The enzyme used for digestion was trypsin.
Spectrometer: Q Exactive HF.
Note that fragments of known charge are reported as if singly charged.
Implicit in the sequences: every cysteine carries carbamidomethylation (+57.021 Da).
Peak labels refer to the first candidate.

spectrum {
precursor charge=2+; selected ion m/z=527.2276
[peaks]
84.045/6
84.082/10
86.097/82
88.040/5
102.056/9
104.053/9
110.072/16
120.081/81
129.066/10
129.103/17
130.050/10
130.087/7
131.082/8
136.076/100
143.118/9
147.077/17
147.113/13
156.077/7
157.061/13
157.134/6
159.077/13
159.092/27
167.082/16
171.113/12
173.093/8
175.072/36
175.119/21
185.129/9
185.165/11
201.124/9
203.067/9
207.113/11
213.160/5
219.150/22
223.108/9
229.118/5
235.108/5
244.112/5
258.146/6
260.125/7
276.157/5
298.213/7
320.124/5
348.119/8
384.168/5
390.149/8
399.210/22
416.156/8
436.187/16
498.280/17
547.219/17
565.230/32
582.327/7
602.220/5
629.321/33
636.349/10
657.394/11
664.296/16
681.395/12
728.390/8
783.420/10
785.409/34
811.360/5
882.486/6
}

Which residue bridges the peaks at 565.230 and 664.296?
Observed difference: 99.066. Matching residue: valine (V). Residue mass: 99.068.

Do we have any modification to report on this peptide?
Yes: cyclisation to pyroglutamate on the N-terminus.

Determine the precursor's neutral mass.
A neutral mass of 1052.441 Da follows from (m/z − 1.00728) × 2.

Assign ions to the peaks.
m/z 147.11: y1
m/z 276.16: y2
m/z 436.19: y3
m/z 565.23: y4
m/z 664.30: y5
m/z 811.36: y6
m/z 390.15: b3
m/z 129.10: y1-H2O
m/z 130.09: y1-NH3
m/z 258.15: y2-H2O
m/z 547.22: y4-H2O
m/z 84.05: a1
m/z 84.08: imm K-NH3
m/z 102.06: imm E
m/z 104.05: imm M
m/z 120.08: imm F

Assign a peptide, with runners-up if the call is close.
[-17.0265]-QMFVECEK
Confidence in the match: strong, 90%
Alternative assignments: -

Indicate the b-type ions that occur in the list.
b3.

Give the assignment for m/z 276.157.
For m/z 276.157, the assignment is y2: the last 2 residues (EK), charge 1+.

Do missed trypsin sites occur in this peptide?
It has none.